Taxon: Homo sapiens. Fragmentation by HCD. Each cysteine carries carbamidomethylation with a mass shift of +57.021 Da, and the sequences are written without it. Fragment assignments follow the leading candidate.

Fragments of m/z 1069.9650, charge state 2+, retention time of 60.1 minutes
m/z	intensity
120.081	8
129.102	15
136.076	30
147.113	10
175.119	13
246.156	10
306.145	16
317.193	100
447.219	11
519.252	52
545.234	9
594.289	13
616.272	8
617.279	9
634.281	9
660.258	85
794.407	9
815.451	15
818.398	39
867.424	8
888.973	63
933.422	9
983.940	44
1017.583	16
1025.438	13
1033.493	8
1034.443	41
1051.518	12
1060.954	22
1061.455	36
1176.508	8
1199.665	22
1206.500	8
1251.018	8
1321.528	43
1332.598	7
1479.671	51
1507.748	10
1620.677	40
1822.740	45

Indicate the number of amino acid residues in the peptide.
20 residues.

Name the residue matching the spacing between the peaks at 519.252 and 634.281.
The two peaks differ by 115.029; this matches aspartate (D), residue mass 115.027.

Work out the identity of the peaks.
{"246.156": "y2+", "317.193": "y3+", "519.252": "y5+", "634.281": "y6+", "818.398": "y8+", "933.422": "y9+", "1176.508": "y11+", "1332.598": "y13+", "1479.671": "y14+", "983.940": "y18++", "545.234": "b5+", "660.258": "b6+", "1206.500": "b11+", "1321.528": "b12+", "1620.677": "b15+", "1822.740": "b17+", "1025.438": "b19++", "616.272": "y6-H2O+", "1060.954": "precursor-H2O++", "1061.455": "precursor-NH3++", "120.081": "F immonium"}

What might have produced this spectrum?
  GDRSEDFGVNEDLADSDARA 99%

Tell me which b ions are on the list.
b5, b6, b11, b12, b15, b17 and b19.